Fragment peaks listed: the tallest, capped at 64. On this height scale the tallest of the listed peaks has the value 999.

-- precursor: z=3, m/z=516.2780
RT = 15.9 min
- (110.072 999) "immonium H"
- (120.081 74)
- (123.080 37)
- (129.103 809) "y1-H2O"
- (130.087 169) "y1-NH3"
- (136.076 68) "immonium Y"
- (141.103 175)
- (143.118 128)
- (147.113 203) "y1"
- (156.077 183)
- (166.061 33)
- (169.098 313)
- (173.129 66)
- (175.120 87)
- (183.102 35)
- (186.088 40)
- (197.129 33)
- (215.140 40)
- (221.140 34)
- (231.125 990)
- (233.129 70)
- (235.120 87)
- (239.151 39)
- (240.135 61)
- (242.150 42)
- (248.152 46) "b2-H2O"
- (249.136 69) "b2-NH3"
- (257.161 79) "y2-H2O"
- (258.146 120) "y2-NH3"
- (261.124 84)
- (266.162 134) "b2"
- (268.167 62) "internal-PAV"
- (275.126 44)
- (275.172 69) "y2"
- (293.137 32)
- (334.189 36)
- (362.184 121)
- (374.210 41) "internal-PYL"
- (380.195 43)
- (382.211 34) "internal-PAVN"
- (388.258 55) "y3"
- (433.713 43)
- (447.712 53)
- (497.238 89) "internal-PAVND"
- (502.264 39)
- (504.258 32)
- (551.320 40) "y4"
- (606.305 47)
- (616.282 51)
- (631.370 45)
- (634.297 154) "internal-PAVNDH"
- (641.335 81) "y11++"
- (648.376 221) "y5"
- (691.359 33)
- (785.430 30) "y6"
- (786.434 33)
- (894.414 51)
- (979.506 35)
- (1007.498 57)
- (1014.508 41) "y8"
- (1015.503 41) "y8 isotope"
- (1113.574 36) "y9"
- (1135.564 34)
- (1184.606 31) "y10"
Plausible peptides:
- KHPAVNDHPYLQK (99%)
Mods: none; Elemental formula: C70H107N21O19; Calculated monoisotopic mass: 1545.8052 Da; Precursor mass error: +4.5 ppm; Intensity explained: 52%; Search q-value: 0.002; Protein match: Putative PQQ biosynthesis protein C (pqqC, Q1PYI1); Location: 18-30; Precursor neutral mass: 1545.812 Da; Specificity: one end was not made by the enzyme; Order not shown by the fragments: K1-H2, N6-D7

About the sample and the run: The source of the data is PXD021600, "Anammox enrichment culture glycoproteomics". Species listed for the study: Candidatus Kuenenia stuttgartensis and Candidatus Brocadia sapporoensis. Recorded for this sample: material: enrichment culture biomass. Proteins were proteolysed with trypsin. For these measurements the instrument was Q Exactive and fragmentation was done by HCD.